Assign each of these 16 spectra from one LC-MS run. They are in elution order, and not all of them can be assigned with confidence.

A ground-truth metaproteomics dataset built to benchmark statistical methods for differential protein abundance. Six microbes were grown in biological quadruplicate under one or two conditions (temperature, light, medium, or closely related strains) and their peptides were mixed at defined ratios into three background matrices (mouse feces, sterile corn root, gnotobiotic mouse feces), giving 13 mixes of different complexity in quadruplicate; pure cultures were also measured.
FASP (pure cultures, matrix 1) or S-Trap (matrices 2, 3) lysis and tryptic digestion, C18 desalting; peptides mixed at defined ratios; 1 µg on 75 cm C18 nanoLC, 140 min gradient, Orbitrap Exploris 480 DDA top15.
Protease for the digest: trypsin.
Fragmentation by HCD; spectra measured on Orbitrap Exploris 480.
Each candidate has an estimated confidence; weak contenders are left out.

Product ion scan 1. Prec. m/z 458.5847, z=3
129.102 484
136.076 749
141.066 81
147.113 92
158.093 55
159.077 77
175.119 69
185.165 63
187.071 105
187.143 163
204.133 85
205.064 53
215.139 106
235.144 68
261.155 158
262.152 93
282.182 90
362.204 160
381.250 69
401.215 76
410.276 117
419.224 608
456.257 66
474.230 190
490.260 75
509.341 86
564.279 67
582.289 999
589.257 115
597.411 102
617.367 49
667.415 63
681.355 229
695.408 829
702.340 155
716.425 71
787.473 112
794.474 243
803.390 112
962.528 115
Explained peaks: y1 +K 147.113; y2 +G 204.133; y5 +TGQ 490.260; b4 456.257; y1-H2O 129.102; y8-H2O^2 401.215
Suggested sequence: RDAIVESITGQGK
Match probability: 75%
Alternatives: LDGADITRISANK [5%]
More than one sequence is compatible with the scan.
Further peaks fit a co-eluting peptide: LTIDPDSR/2 at m/z 458.74, with y1 175.119; b2 215.139; y2 262.152; y4 474.230; y5 589.257; y6 702.340; y7 803.390

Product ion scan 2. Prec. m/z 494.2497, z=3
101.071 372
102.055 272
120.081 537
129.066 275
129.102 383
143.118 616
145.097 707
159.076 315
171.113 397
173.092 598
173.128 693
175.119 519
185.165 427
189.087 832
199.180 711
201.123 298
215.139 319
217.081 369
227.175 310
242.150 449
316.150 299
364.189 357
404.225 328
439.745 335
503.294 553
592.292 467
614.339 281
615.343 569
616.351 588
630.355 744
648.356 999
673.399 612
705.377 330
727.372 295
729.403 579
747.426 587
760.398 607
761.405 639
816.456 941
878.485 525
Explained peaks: y1 +R 175.119; y7 878.485; y7^2 439.745; b2 +SE 217.081; a2 189.087; immonium E 102.055
Suggested sequence: SESDLAPHLIENR
Match probability: 90%

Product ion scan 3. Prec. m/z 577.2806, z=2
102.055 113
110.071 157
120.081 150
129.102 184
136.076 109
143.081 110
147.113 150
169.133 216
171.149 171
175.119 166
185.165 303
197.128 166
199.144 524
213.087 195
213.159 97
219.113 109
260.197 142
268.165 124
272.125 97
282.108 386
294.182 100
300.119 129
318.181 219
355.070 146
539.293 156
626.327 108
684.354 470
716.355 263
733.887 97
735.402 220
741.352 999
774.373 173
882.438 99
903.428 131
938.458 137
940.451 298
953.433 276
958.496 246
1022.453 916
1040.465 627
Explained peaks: y1 +K 147.113; y2 +F 294.182; y7 735.402; y8 +M[Oxidation] 882.438; b2 +AA 143.081; b3 +E 272.125; y1-H2O 129.102; immonium E 102.055; immonium F 120.081
Suggested sequence: AAEM[Oxidation]GAEAIFK
Match probability: 90%

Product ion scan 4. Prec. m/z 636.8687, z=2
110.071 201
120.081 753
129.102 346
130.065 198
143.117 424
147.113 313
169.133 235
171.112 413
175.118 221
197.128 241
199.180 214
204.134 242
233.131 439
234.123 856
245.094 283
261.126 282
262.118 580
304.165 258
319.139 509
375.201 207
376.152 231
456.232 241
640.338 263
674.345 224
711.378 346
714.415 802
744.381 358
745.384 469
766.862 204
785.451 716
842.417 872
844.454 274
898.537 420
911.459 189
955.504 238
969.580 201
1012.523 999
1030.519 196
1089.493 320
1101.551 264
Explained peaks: y1 +K 147.113; y2 +G 204.134; y7 714.415; y8 +A 785.451; y9 +L 898.537; y10 +A 969.580; b3 +VGF 304.165; b4 +A 375.201; a2 129.102; immonium F 120.081
Suggested sequence: VGFALAPDKGLGK
Match probability: 99%
Further peaks fit a co-eluting peptide: NFGIMAHIDAGK/2 at m/z 637.32, with b2 262.118; b3 319.139; y6 640.338; y7 711.378; y8 842.417; y9 955.504; y10 1012.523

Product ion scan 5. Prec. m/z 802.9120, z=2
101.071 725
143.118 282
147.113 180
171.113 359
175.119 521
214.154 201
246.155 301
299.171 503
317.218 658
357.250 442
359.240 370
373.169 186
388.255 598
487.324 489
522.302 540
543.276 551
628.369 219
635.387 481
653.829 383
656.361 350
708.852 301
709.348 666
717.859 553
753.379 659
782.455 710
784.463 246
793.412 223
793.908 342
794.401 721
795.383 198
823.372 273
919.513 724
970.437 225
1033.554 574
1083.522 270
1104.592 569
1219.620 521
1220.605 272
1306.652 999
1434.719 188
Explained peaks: y1 +R 175.119; y2 +A 246.155; y3 +L 359.240; y4 +Y 522.302; y5 +L 635.387; y6 +F 782.455; y7 +H 919.513; y8 +N 1033.554; y9 +A 1104.592; y10 +D 1219.620; y11 +S 1306.652; y11^2 653.829; y12 +Q 1434.719; y12^2 717.859; y13^2 +A 753.379; b2 +VA 171.113; b3 +Q 299.171; b8 823.372; b9 +F 970.437; b10 +L 1083.522; y12-H2O^2 708.852; y12-NH3^2 709.348; a2 143.118; precursor-H2O^2 793.908; precursor-NH3^2 794.401; immonium Q 101.071
Suggested sequence: VAQSDANHFLYLAR
Match probability: 99%

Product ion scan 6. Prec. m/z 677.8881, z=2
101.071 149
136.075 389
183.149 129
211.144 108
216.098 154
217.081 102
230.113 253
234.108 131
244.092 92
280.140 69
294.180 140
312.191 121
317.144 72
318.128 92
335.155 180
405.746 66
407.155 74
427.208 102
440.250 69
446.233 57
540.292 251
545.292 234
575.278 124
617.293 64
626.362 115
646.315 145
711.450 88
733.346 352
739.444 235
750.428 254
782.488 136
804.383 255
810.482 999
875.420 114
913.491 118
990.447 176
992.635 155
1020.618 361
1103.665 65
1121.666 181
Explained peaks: y2 +QS 234.108; y3 +T 335.155; y5 +PI 545.292; b5 626.362; b6 +I 739.444; b7 +A 810.482; b7^2 405.746; b9 +PI 1020.618; b10 +T 1121.666; y2-H2O 216.098; y2-NH3 217.081; y3-H2O 317.144; y3-NH3 318.128; b10-H2O 1103.665; a6 711.450; a7 782.488; int. PI-CO 183.149; int. PI 211.144; int. TQ 230.113; int. PIT-H2O 294.180; int. PIT 312.191; int. PITQ 440.250; immonium Q 101.071
Suggested sequence: RVEIQIAPITQS
Match probability: 90%
Protein match: OmpA family outer membrane protein (RL3267, Q1ME71)
Protein's organism: Rhizobium johnstonii
Further peaks fit a co-eluting peptide: AAHFLPLYQDAASAEEAAR/3 at m/z 677.67, with b3 280.140; b4 427.208; y4 446.233; b5 540.292; y5 575.278; y6 646.315; y7 733.346; b7 750.428; y8 804.383; y9 875.420; b8 913.491; y10 990.447

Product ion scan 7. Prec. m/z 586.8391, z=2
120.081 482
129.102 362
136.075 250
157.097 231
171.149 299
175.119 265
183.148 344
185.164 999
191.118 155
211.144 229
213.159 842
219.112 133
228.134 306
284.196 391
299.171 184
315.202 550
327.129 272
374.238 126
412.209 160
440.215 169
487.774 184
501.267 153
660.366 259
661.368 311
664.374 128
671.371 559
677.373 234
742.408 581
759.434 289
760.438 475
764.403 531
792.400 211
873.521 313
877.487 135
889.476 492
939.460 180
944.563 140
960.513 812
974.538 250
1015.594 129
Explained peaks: y3 +PAK 315.202; y5 +AD 501.267; y7 +GI 671.371; y8 +A 742.408; y9 +F 889.476; y10 +A 960.513; b2 +VL 213.159; b3 +A 284.196; y1-H2O 129.102; a2 185.164; int. AF-CO 191.118; int. AF 219.112; immonium F 120.081
Suggested sequence: VLAFAGIADPAK
Match probability: 99%
Further peaks fit a co-eluting peptide: GVAALVTDGVIR/2 at m/z 585.84, with b2 157.097; y1 175.119; b3 228.134; b4 299.171; y6 660.366; y7 759.434

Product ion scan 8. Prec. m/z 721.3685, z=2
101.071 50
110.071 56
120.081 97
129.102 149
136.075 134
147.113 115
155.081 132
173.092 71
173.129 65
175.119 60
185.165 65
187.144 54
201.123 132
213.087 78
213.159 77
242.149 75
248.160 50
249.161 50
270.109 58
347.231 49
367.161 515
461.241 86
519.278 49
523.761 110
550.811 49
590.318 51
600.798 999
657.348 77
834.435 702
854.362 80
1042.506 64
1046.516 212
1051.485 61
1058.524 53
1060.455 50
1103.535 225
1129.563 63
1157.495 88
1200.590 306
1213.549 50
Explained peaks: y1 +K 147.113; y2 +T 248.160; y3 +V 347.231; y5 +GD 519.278; y6 +A 590.318; y8 +PF 834.435; y10 +PD 1046.516; y10^2 523.761; y11 +G 1103.535; y12 +P 1200.590; y12^2 600.798; b3 +AGL 242.149; y1-H2O 129.102; a2 101.071; int. PG 155.081; int. VT-CO 173.129; int. VT 201.123; int. PD 213.087; int. GPD 270.109; int. PGPD 367.161; immonium F 120.081
Suggested sequence: AGLPGPDPFAGDVTK
Match probability: 99%

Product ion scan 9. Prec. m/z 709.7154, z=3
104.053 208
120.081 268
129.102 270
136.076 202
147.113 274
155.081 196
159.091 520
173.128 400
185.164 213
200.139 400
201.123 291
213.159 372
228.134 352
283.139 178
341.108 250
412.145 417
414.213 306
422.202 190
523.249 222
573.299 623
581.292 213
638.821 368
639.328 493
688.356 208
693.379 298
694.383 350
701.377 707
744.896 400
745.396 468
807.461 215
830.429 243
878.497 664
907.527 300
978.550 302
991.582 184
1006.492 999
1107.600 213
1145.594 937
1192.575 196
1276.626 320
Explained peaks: y1 +K 147.113; y7 693.379; y8 +H 830.429; y11 +PAF 1145.594; y11^2 573.299; y12 +M 1276.626; y12^2 638.821; y13^2 +V 688.356; y14^2 +L 744.896; b2 +LS 201.123; y1-H2O 129.102; b6-NH3 523.249; a2 173.128; int. PAN 283.139; immonium M 104.053; immonium F 120.081; y12^2+i 639.328; y14^2+i 745.396
Suggested sequence: LSGPANVLVMPAFHSASISTK
Match probability: 90%
Further peaks fit a co-eluting peptide: QGGDAIALLYVDGK/2 at m/z 710.38, with y5 581.292; y7 807.461; y8 878.497; y9 991.582

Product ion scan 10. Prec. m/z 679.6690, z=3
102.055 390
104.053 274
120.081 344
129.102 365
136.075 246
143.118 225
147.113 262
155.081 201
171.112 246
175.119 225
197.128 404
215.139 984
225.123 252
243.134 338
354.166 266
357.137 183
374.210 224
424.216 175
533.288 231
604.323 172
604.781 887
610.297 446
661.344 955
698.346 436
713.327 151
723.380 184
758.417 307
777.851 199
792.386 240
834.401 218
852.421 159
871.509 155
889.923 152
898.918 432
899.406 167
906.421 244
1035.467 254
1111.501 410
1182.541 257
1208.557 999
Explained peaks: y1 +K 147.113; y3 +NY 424.216; y4 +W 610.297; y5 +I 723.380; y6 +E 852.421; y9 +GSD 1111.501; y10 +P 1208.557; y10^2 604.781; b2 +VA 171.112; y1-H2O 129.102; b9-H2O 698.346; a2 143.118; int. PGSD 357.137; immonium E 102.055; immonium Y 136.075
Suggested sequence: VAGSVGSASLPGSDEIWNYK
Match probability: 90%
Further peaks fit a co-eluting peptide: EIELEDKFENMGAQMVR/3 at m/z 680.32, with y1 175.119; b2 243.134; y4 533.288; y5 604.323; y6 661.344; y7 792.386; y8 906.421; y9 1035.467; y10 1182.541

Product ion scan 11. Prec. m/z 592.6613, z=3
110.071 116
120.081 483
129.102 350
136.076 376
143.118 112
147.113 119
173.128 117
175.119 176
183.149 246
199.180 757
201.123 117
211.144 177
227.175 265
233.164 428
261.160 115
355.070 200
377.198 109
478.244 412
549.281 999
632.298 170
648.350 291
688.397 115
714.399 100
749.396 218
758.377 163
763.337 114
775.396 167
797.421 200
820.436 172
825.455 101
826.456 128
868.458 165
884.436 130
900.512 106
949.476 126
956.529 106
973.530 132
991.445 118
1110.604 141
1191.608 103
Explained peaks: y1 +R 175.119; y3 +MA 377.198; y4 +T 478.244; y5 +A 549.281; y6 +V 648.350; y7 +T 749.396; y8 +A 820.436; y9 +E 949.476; y11 +EI 1191.608; y14^2 +TEK 775.396; b2 +LI 227.175; b6 714.399; b8 +IE 956.529; b10-H2O 1110.604; a2 199.180; int. TV-CO 173.128; int. TV 201.123
Suggested sequence: LITEKEIEATVATMAR
Match probability: 90%

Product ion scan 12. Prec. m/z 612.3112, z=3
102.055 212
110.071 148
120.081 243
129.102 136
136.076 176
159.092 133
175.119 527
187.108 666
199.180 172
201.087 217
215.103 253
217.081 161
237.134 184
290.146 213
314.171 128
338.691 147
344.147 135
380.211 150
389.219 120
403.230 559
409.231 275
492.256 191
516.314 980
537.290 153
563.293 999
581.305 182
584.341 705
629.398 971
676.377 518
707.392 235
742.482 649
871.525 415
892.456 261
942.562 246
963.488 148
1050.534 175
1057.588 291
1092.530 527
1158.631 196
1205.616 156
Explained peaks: y1 +R 175.119; y3 +PH 409.231; y4 +Q 537.290; y6 +GI 707.392; y9 +DDL 1050.534; b2 +DV 215.103; b3 +E 344.147; a2 187.108; int. EAL 314.171; immonium E 102.055; immonium H 110.071; immonium W 159.092
Suggested sequence: DVEALAWDDLGIQPHR
Match probability: 90%
Protein match: Uncharacterized protein (pRL80005, Q1M9K1)
Protein's organism: Rhizobium johnstonii
Further peaks fit a co-eluting peptide: HVSPAALTDAELILIDR/3 at m/z 612.01, with b2 237.134; y2 290.146; y3 403.230; b5 492.256; y4 516.314; b6 563.293; y5 629.398; b7 676.377; y6 742.482; y7 871.525; b9 892.456; y8 942.562; b10 963.488; y9 1057.588; b11 1092.530; y10 1158.631; b12 1205.616

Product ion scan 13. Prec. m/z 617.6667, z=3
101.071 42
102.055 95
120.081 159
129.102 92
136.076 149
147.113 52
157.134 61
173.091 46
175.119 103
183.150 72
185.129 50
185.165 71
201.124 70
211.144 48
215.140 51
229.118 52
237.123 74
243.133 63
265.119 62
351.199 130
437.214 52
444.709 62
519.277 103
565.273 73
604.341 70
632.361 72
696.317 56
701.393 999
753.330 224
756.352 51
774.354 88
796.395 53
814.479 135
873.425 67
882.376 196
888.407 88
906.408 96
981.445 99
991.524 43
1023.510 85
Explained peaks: y1 +R 175.119; y5 604.341; y6 +P 701.393; y6^2 351.199; y7 +L 814.479; b2 +YT 265.119; a2 237.123; int. LP-CO 183.150; int. TV 201.124; int. LP 211.144; int. TL 215.140; immonium Q 101.071; immonium Y 136.076
Suggested sequence: YTAADTVTTLLPTLQSR
Match probability: 90%
Further peaks fit a co-eluting peptide: TAETELEVVEGMQFDR/3 at m/z 618.62, with b2 173.091; y3 437.214; y4 565.273; y5 696.317; y6 753.330; b7 774.354; b8 873.425; y7 882.376; y8 981.445

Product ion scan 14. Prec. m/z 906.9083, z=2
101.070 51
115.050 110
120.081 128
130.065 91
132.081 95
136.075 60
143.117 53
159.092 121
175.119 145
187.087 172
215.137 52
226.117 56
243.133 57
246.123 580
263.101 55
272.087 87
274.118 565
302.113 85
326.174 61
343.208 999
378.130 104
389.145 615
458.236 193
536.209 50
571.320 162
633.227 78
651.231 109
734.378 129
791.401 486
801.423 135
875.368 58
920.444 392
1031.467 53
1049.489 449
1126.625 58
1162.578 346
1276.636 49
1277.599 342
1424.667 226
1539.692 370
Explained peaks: y1 +R 175.119; y3 +PA 343.208; y4 +D 458.236; y5 +L 571.320; y6 +Y 734.378; y7 +G 791.401; y8 +E 920.444; y9 +E 1049.489; y10 +L 1162.578; y11 +D 1277.599; y12 +F 1424.667; y13 +D 1539.692; b2 +SW 274.118; b3 +D 389.145; b4 +F 536.209; b5-H2O 633.227; a2 246.123; int. LE-CO 215.137; int. LE 243.133; int. DF 263.101; int. WD 302.113; int. DFD 378.130; immonium F 120.081; immonium Y 136.075; immonium W 159.092
Suggested sequence: SWDFDLEEGYLDPAR
Match probability: 99%

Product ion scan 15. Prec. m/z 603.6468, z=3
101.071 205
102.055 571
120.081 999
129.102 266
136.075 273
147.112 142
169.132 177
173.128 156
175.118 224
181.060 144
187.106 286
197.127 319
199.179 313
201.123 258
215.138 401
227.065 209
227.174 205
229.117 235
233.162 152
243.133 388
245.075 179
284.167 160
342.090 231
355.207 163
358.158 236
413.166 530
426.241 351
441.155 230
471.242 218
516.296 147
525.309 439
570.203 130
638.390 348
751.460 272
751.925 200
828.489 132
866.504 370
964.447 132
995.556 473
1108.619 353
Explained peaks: y1 +K 147.112; y2 +H 284.167; y3 +A 355.207; y4 +A 426.241; y5 +V 525.309; y6 +I 638.390; y8 +DL 866.504; y9 +E 995.556; y10 +L 1108.619; b2 +ED 245.075; y1-H2O 129.102; b2-H2O 227.065; b3-H2O 342.090; b4-H2O 441.155; b5-H2O 570.203; a1 102.055; int. LED 358.158; int. ILED 471.242
Suggested sequence: EDDVEILEDLIVAAHK
Match probability: 99%

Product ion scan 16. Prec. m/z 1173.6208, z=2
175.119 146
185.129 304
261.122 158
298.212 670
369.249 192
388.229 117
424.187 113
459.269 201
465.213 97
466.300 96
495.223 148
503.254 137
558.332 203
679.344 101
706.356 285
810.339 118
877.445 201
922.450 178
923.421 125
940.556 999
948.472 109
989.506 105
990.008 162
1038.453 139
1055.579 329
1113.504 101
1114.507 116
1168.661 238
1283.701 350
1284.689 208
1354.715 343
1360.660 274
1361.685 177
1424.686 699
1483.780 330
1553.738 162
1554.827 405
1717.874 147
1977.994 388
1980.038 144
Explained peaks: y1 +R 175.119; y4 +GGV 388.229; y5 +A 459.269; y6 +V 558.332; y10 940.556; y11 +D 1055.579; y12 +L 1168.661; y13 +D 1283.701; y14 +A 1354.715; y15 +E 1483.780; y16 +A 1554.827; y17 +Y 1717.874; y19 +PY 1977.994; y19^2 989.506; b2 +AL 185.129; b3 +L 298.212; b4 +A 369.249; b5 +P 466.300; int. PY 261.122; int. PYY 424.187; int. APYY 495.223; y19^2+i 990.008
Suggested sequence: ALLAPYYAEADLDPATIVAGGVR
Match probability: 99%